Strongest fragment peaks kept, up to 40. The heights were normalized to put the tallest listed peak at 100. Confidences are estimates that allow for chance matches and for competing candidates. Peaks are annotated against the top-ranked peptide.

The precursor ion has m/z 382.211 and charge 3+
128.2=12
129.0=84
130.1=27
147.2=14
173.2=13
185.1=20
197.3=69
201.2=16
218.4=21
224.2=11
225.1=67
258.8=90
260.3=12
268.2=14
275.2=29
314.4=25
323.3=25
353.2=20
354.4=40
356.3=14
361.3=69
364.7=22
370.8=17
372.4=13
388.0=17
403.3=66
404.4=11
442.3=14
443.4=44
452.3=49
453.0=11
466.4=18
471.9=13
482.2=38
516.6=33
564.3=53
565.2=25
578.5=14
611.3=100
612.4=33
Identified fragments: 147.2 = y1; 218.4 = y2; 403.3 = y3; 516.6 = y4; 258.8 = y4 2+; 173.2 = y4 3+; 323.3 = y5 2+; 388.0 = y6 2+; 452.3 = y7 2+; 201.2 = y2-NH3; 404.4 = y3 iso1
Peptide: QLEEEIK(cam)AK
ID confidence: leaning, 75%
Also possible: none of these (doubtful, 25%)

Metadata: The sample analysed here came from Mus musculus. Enzyme: trypsin. Spectra were recorded on LTQ Orbitrap Elite using CID fragmentation. Fragments were measured at unit resolution, so match them within 0.5 m/z.